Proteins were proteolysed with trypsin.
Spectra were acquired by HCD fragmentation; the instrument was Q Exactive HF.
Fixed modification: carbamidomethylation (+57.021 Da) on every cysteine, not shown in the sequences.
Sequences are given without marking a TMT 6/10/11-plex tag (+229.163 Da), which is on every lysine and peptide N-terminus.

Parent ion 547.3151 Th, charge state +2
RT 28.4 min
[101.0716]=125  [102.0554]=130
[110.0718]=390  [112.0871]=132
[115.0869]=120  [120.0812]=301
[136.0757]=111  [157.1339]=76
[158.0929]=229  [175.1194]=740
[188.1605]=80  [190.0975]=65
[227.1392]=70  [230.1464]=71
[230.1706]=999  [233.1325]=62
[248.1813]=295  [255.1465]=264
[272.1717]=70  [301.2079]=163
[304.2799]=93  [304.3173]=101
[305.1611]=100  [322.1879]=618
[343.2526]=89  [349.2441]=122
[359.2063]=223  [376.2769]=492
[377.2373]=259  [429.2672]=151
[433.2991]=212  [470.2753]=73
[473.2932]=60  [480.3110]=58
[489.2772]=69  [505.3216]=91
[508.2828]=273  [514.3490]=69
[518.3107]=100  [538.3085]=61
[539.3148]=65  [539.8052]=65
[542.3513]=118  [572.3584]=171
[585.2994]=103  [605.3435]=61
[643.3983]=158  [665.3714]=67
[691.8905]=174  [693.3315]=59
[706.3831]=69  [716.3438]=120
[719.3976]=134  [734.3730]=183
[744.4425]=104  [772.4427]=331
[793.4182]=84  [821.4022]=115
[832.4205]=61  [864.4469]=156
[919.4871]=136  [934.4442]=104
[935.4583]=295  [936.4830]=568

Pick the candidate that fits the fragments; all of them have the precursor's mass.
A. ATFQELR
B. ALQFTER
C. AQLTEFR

C. b and y ions matched in the spectrum: 3 for A, 4 for B and 8 for C.

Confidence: 0.99
Interpreted peaks: y1 +R = 175.1194, y2 +F = 322.1879, y6 = 793.4182, b1 +A = 301.2079, b2 +Q = 429.2672, b3 +L = 542.3513, b4 +T = 643.3983, b5 +E = 772.4427, y1-17 = 158.0929, y2-17 = 305.1611, a5 = 744.4425, parent-18(2+) = 538.3085, immonium Q = 101.0716, immonium E = 102.0554, immonium R-17 = 112.0871, immonium F = 120.0812, cleaved tag = 230.1706
Looks chimeric with: FMPESPR [z=2] - y2 = 272.1717, y3 = 359.2063, b2 = 508.2828, y5 = 585.2994, y6 = 716.3438, b4 = 734.3730